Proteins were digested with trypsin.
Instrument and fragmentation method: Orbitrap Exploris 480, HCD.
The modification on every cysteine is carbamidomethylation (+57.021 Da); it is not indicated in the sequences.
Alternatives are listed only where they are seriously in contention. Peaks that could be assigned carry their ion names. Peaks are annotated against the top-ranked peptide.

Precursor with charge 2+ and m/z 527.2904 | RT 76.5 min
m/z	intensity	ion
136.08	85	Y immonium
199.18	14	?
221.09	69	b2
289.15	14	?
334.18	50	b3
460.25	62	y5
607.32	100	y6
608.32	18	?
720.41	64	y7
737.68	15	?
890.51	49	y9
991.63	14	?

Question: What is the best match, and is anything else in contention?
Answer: YGLLFGGAQK
ID confidence: 99%

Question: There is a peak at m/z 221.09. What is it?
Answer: Assignment for m/z 221.09: b2, i.e. the first 2 residues (YG), charge 1+.

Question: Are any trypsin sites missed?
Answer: No site was missed.